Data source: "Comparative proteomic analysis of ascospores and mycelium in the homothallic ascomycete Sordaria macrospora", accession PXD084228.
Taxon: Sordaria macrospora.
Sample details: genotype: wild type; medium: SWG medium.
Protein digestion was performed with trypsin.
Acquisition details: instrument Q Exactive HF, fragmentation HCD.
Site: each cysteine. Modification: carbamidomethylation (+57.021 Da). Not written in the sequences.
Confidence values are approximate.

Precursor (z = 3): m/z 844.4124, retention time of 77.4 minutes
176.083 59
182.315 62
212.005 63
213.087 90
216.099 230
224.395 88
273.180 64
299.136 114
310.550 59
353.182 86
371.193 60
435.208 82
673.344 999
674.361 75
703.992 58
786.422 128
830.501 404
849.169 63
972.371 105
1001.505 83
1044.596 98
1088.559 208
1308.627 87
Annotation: PD internal 213.087; b2 216.099; b3-H2O 299.136; y5 673.344; y6 786.422; y8 1001.505; y9 1088.559; y11 1308.627
Match: SQTFWLPDTFGYSSQLPQLCR 0.90
Calculated mass: 2530.1951 Da
Mass error: +8.0 ppm
Matched intensity: 58%
Bonds covered: 6 of 20
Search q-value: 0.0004
Protein match: Alpha-mannosidase (SMACR_00353, A0A8S8ZHH8)
Position in protein: 398-418
Protein's organism: Sordaria macrospora